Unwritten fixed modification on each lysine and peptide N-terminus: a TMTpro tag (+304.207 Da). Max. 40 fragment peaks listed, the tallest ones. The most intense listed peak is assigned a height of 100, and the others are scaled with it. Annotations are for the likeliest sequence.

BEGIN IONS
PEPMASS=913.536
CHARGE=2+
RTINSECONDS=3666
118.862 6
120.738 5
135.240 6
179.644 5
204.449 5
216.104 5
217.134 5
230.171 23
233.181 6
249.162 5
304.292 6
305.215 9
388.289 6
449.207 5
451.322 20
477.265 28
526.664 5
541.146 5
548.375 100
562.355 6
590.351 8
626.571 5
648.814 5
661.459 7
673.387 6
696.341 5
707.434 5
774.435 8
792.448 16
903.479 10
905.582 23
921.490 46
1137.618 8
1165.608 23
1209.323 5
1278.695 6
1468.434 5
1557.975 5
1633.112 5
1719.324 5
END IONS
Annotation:
305.215 whole tag
451.322 y1
477.265 b2
548.375 y2
562.355 a3
590.351 b3
661.459 y3
673.387 b4-H2O
774.435 b5-H2O
792.448 b5
903.479 b6-H2O
905.582 y5
921.490 b6
1137.618 a8
1165.608 b8
1278.695 b9
Top candidate: GDLTTEPFLPK
Conf.: near certain, 99%
Mods: only the fixed ones | Molecular formula: C72[13C]14H138N14[15N]4O24 | Theoretical neutral mass: 1825.0482 Da | Bonds covered: 7 of 10 | From protein: UDP-galactose translocator (Slc35a2, Q9R0M8) | Protein positions: 375-385 | Taxon: Mus musculus | Measured neutral mass: 1825.057 Da | Order not fixed by the main ion series: G1-D2, P7-F8

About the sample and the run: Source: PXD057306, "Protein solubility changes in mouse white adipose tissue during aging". The sample comes from Mus musculus. Cleaved with trypsin. Spectra from Q Exactive HF, fragmentation method HCD.